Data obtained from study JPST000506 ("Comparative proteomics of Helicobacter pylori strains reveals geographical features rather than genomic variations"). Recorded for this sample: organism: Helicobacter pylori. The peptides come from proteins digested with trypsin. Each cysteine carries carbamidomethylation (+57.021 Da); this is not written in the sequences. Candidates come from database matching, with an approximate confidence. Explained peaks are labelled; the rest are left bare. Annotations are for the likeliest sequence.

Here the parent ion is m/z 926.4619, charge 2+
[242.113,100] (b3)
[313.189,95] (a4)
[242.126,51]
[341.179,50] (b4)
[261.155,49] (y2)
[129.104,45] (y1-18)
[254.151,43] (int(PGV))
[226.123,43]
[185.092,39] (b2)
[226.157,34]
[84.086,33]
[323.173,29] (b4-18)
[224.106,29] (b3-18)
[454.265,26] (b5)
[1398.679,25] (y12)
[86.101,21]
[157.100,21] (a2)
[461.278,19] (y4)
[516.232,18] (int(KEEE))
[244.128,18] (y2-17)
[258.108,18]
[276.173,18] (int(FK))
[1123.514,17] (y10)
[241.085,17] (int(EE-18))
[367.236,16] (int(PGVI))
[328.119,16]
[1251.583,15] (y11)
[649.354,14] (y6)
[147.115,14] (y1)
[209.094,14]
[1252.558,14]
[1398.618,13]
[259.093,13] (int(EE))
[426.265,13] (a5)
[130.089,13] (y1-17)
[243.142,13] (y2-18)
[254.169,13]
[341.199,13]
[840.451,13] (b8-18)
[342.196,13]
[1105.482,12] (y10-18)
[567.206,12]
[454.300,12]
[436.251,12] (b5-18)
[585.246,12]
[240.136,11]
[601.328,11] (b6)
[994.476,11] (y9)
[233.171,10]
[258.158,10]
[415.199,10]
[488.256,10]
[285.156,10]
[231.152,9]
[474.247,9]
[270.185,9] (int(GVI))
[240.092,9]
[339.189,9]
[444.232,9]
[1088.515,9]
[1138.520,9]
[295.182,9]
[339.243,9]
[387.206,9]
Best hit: SPGVIFKEEESSTSLNK 99%
Modifications: none
Formula: C80H130N20O30
Monoisotopic mass: 1850.9262 Da
Precursor mass error: -9.1 ppm
Explained intensity: 63%
Backbone bonds with an ion: 11 of 16
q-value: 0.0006
Source protein: Bifunctional DNA-directed RNA polymerase subunit beta-beta' (rpoBC, O25806)
Residues: 155-171
Residues the ladder does not order: S1-P2, E9-S11, S12-T13, S14-L15